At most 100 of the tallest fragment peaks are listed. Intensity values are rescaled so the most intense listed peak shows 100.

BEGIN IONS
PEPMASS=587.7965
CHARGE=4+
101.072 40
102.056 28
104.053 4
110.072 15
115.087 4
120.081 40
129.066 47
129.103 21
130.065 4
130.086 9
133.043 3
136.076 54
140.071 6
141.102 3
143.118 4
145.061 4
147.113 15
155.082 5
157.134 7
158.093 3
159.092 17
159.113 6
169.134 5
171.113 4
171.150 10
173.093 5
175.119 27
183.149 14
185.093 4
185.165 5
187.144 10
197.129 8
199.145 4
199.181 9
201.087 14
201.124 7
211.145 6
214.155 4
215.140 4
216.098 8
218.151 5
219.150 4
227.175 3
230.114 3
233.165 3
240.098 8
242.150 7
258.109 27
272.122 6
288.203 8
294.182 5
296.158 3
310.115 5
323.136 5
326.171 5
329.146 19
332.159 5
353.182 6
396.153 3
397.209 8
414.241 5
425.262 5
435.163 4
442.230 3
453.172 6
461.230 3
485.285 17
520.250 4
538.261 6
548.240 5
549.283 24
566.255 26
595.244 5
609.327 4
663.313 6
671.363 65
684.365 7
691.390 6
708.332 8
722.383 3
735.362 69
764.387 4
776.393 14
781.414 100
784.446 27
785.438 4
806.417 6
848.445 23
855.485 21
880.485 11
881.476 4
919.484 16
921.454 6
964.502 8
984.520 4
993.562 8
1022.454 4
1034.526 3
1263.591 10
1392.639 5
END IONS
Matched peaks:
101.07  immonium Q
102.06  a1
110.07  immonium H
133.04  immonium C(cam)
136.08  immonium Y
158.09  y1-17
175.12  y1
288.20  y2
332.16  b6^2
396.15  b3
425.26  y3
435.16  b4-18
453.17  b4
461.23  b8-18^2
538.26  a5
548.24  b5-18
566.26  b5
663.31  b6
684.37  y5
764.39  y6-17
776.39  b7
781.41  y6
880.49  y7
921.45  b8-18
993.56  y8
Potential peptides: {"EEHGLPIYGSGSQIVPC[+57.0215]VHIR": 0.90}
Modified residues: carbamidomethylation on C17; Chemical formula: C103H162N30O31S; Mass error: -7.4 ppm; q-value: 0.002; Protein: Adenylate kinase (Tb11.02.0990, Q386G1); Taxon: Trypanosoma brucei; Precursor neutral mass: 2347.157 Da; Residues whose order the peaks leave open: E1-H3, Y8-Q13, C17-V18

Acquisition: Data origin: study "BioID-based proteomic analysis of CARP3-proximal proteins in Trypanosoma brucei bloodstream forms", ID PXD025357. Species: Trypanosoma brucei. Conditions of this sample: material: cells; time: bloodstream form. Digestion: trypsin. The instrument used was Q Exactive. Fragment m/z values are singly charged equivalents where a charge could be assigned, and as recorded otherwise.